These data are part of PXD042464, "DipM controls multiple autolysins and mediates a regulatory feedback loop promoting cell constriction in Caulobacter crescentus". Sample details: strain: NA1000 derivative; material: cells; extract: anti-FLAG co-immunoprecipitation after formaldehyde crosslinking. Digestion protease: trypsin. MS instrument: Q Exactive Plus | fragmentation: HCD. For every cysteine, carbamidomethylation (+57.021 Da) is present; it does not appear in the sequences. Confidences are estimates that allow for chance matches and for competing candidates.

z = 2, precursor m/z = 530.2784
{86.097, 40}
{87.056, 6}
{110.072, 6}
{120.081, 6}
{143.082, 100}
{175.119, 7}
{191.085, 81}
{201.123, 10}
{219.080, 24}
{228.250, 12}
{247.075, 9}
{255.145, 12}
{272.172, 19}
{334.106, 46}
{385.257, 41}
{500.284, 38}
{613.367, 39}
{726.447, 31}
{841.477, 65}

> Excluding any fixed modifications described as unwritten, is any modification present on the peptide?
Nope.

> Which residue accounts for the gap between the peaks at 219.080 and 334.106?
The gap amounts to 115.026; the matching residue is aspartate (D) at residue mass 115.027.

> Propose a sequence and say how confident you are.
SMDLLDLPR
Certainty: 99%

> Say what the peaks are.
y1 175.12 | y2 272.17 | y3 385.26 | y4 500.28 | y5 613.37 | y6 726.45 | y7 841.48 | b2 219.08 | b3 334.11 | y2-NH3 255.15 | a2 191.09 | int(MD) 247.08 | L/I immonium 86.10

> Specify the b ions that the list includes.
b2 and b3.